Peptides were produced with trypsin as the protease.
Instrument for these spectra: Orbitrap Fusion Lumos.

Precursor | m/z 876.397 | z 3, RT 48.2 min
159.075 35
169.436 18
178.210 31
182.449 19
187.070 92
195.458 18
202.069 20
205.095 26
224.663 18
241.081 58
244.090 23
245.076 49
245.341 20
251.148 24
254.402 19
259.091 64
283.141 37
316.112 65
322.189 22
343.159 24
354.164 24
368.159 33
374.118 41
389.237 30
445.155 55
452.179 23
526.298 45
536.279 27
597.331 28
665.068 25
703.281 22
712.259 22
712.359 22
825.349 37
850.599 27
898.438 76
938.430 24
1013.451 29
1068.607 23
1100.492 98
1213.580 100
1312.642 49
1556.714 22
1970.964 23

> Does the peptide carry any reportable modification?
No, nothing to report.

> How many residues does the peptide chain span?
22 amino acid residues.

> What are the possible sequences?
ADEEIGFYFNEVISDWDAHLEK (confidence 99%)

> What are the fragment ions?
y3 389.24 | y4 526.30 | y5 597.33 | y6 712.36 | y7 898.44 | y9 1100.49 | y10 1213.58 | y11 1312.64 | b2 187.07 | b3 316.11 | b4 445.16 | a2 159.08 | int GF 205.10 | int EE-H2O 241.08 | int NE 244.09 | int DE 245.08 | int HL 251.15 | int EE 259.09 | int NEV 343.16 | int GFY 368.16 | int DEE 374.12

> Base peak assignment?
m/z 1213.580, ion y10, the last 10 residues (ISDWDAHLEK), charge 1+.

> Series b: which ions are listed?
b2, b3 and b4.